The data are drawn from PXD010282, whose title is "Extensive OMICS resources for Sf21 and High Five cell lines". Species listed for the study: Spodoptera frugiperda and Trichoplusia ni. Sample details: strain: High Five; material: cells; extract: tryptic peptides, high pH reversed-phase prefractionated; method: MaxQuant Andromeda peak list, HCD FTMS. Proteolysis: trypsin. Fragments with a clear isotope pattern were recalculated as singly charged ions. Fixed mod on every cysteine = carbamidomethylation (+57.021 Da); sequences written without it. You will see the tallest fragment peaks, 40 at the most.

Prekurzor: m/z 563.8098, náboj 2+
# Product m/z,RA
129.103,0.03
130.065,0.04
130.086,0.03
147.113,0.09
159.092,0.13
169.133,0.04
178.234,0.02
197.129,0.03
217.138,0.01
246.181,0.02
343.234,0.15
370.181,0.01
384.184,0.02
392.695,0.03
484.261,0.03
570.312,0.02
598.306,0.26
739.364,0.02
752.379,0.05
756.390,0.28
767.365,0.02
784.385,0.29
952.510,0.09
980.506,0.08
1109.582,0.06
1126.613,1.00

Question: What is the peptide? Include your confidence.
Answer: RAAANNWPVK
P(correct): 99%

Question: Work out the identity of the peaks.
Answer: 129.10 = y1-H2O; 130.09 = y1-NH3; 147.11 = y1; 159.09 = imm(W); 169.13 = PV-CO internal; 197.13 = PV internal; 246.18 = y2; 343.23 = y3; 384.18 = b7-NH3++; 392.70 = b7++; 484.26 = b5; 570.31 = a6; 598.31 = b6; 756.39 = a7; 767.37 = b7-NH3; 784.39 = b7; 952.51 = a9; 980.51 = b9; 1126.61 = parent

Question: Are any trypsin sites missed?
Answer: 1 in total, after R1.